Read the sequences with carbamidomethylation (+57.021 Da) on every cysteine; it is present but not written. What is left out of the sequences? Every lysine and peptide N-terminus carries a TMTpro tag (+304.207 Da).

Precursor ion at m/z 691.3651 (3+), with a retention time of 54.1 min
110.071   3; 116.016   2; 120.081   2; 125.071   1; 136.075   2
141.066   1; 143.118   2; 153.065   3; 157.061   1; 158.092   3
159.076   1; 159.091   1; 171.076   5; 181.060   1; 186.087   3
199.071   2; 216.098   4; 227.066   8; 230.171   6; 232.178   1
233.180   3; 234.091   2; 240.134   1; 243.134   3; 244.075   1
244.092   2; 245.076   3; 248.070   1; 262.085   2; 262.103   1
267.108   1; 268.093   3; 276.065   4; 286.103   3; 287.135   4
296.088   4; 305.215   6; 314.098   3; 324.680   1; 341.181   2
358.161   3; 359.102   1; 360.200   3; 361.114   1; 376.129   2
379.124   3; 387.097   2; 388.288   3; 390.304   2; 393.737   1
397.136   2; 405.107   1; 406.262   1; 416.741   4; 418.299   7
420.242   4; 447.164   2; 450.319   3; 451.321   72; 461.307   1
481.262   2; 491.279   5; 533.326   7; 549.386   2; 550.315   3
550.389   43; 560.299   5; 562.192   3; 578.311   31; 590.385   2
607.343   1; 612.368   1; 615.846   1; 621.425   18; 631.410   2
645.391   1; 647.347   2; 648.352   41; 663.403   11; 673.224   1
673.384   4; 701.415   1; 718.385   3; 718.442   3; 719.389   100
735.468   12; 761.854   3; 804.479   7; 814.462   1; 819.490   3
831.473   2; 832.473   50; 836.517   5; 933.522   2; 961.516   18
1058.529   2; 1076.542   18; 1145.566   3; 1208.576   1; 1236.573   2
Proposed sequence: LDDAIEDCTNAVK - almost certain
Modifications: only the fixed ones
Precursor mass error: -0.9 ppm
Intensity explained: 72%
Cleavages seen: 12 of 12
From protein: DnaJ homolog subfamily C member 7 (DNAJC7, Q99615)
Location: 310-322
Organism: Homo sapiens
Observed mass: 2071.073 Da
Residues whose order the peaks leave open: none
Interpreted peaks: 158.092 = internal NA-CO, 186.087 = internal NA, 216.098 = internal TN, 227.066 = internal ED-H2O, 234.091 = internal CT-CO, 243.134 = internal IE, 244.075 = internal CT-H2O, 245.076 = internal ED, 248.070 = internal DC-CO, 262.085 = internal CT, 276.065 = internal DC, 287.135 = internal TNA, 305.215 = tag ion, 358.161 = internal IED, 376.129 = internal CTN, 387.097 = internal EDC-H2O, 390.304 = a1, 405.107 = internal EDC, 418.299 = b1, 447.164 = internal CTNA, 451.321 = y1, 533.326 = b2, 550.389 = y2, 621.425 = y3, 648.352 = b3, 718.442 = y4-NH3, 719.389 = b4, 735.468 = y4, 804.479 = a5, 814.462 = b5-H2O, 819.490 = y5-NH3, 832.473 = b5, 836.517 = y5, 933.522 = a6, 961.516 = b6, 1058.529 = b7-H2O, 1076.542 = b7, 1208.576 = a8, 1236.573 = b8

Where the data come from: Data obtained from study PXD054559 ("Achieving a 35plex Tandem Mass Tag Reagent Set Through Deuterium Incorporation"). The biological material was derived from Homo sapiens. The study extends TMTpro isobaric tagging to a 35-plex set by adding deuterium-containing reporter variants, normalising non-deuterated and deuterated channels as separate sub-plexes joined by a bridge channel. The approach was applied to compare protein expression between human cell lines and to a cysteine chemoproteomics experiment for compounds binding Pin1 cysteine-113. The sample: material: cells. Proteins were cut into peptides with trypsin. Fragmentation by HCD.